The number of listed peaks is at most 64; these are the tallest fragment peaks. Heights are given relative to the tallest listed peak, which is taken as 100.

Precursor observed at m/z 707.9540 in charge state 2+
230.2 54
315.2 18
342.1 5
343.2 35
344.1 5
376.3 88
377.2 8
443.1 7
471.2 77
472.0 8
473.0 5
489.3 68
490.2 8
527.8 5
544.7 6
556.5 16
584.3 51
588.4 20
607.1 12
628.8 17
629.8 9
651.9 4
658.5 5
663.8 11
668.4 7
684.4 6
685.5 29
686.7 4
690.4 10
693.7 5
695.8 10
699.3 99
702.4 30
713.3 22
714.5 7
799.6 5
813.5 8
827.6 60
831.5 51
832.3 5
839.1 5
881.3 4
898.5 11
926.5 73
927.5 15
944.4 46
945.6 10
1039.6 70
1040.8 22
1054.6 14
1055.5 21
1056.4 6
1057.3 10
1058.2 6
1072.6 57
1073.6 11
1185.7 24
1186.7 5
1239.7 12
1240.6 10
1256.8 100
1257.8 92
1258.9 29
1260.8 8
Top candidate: [TMT6plex]-LQLENVIK[TMT6plex] (prob. 99%)
Mods: a TMT 6/10/11-plex tag on the N-terminus and a TMT 6/10/11-plex tag on K8
Theoretical neutral mass: 1413.8961 Da
Error: -1.9 ppm
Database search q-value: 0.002
Source protein: Sodium channel and clathrin linker 1 (SCLT1, Q96NL6)
Protein positions: 86-93
Organism: Homo sapiens
Interpreted peaks:
315.2	a(1)+
343.2	b(1)+
376.3	y(1)+
377.2	y(1)+ iso1
443.1	a(2)+
471.2	b(2)+
472.0	b(2)+ iso1
489.3	y(2)+
490.2	y(2)+ iso1
527.8	y(7)-H2O++
584.3	b(3)+
588.4	y(3)+
684.4	y(4)-H2O+
685.5	y(4)-NH3+ or a(4)+
699.3	p-H2O++
702.4	y(4)+
713.3	b(4)+
714.5	b(4)+ iso1
813.5	y(5)-H2O+
827.6	b(5)+
831.5	y(5)+
832.3	y(5)+ iso1
926.5	b(6)+
927.5	b(6)+ iso1
944.4	y(6)+
945.6	y(6)+ iso1
1039.6	b(7)+
1040.8	b(7)+ iso1
1054.6	y(7)-H2O+
1055.5	y(7)-NH3+
1056.4	y(7)-NH3+ iso1
1072.6	y(7)+
1073.6	y(7)+ iso1

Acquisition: Organism: Homo sapiens. The study introduces iDAPT, a combined transposase/peroxidase method that tags DNA and proteins at accessible chromatin, and uses iDAPT-MS to identify proteins bound to open chromatin. It was applied to human leukemia cell lines, including granulocytic differentiation of acute promyelocytic leukemia cells. Conditions are multiplexed by TMT labelling within each run. Conditions of this sample: material: nuclear lysate; extract: streptavidin enrichment of biotin-tagged chromatin proteins. Proteins were cut into peptides with trypsin. Instrument and fragmentation method: LTQ Orbitrap, CID. Expect fragment mass errors of up to 0.5 m/z.